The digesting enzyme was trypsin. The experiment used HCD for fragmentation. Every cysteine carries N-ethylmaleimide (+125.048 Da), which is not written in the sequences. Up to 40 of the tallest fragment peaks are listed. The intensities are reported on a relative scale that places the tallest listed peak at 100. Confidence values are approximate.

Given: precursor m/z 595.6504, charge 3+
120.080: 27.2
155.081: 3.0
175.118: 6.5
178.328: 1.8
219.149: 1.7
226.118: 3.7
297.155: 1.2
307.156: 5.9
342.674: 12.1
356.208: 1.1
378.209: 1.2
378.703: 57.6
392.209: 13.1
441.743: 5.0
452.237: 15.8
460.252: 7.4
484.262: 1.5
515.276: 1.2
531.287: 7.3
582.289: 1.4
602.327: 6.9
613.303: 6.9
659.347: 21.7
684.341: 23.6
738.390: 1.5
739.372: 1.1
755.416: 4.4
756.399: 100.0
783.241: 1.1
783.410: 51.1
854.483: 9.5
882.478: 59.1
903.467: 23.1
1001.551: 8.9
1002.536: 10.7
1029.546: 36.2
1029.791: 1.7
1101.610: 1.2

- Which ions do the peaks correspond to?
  [(175.12, "y1 +R"), (460.25, "y4 +GID"), (531.29, "y5 +A"), (602.33, "y6 +A"), (659.35, "y7 +G"), (756.40, "y8 +P"), (378.70, "y8++"), (903.47, "y9 +F"), (452.24, "y9++"), (1002.54, "y10 +V"), (1101.61, "y11 +V"), (356.21, "b3 +RAQ"), (484.26, "b4 +Q"), (613.30, "b5 +E"), (307.16, "b5++"), (684.34, "b6 +A"), (342.67, "b6++"), (783.41, "b7 +V"), (392.21, "b7++"), (882.48, "b8 +V"), (441.74, "b8++"), (1029.55, "b9 +F"), (515.28, "b9++"), (738.39, "y8-H2O"), (739.37, "y8-NH3"), (755.42, "a7"), (854.48, "a8"), (1001.55, "a9"), (155.08, "int(PG)"), (226.12, "int(PGA)"), (297.16, "int(PGAA)"), (120.08, "immonium F")]

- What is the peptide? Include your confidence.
  RAQQEAVVFPGAAGIDR
Confidence: 99%

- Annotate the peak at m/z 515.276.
  The peak at m/z 515.276 belongs to b9++, i.e. the first 9 residues (RAQQEAVVF), charge 2+.

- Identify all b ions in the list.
  b3, b4, b5, b6, b7, b8 and b9.

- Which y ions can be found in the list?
  y1, y4, y5, y6, y7, y8, y9, y10 and y11.

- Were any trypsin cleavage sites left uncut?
  1 altogether: after R1.